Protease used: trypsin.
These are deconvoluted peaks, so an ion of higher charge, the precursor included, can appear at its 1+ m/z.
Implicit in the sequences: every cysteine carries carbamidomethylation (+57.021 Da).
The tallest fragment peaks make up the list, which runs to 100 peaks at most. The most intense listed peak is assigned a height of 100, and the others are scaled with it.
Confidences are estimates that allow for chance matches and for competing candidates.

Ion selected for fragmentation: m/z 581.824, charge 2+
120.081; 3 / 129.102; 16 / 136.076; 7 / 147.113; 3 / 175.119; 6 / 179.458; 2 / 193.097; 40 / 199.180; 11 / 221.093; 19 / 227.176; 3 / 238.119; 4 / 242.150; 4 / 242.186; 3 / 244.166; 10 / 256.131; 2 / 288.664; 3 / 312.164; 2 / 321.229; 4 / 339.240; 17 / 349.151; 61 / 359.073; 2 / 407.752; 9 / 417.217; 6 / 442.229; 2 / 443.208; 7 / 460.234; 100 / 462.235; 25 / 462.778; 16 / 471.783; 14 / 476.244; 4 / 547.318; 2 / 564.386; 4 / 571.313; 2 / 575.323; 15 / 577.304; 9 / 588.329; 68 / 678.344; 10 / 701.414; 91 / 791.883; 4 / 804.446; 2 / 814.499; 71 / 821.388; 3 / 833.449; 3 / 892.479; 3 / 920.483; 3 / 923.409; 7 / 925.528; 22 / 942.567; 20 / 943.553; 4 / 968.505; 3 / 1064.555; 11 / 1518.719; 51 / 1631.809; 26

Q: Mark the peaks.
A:
175.119	y_1
460.234	y_4
588.329	y_5
701.414	y_6
814.499	y_7
407.752	y_7^2
942.567	y_8
471.783	y_8^2
221.093	b_2
349.151	b_3
462.235	b_4
575.323	b_5
443.208	y_4-17
925.528	y_8-17
193.097	a_2
199.180	int. LL-28
227.176	int. LL
242.150	int. QL
242.186	int. LK
339.240	int. LKP
136.076	Imm-Y

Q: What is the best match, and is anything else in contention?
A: GYQLLKPMGR - 99%

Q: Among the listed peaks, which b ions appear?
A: b2, b3, b4 and b5.

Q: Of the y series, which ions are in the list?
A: y1, y4, y5, y6, y7 and y8.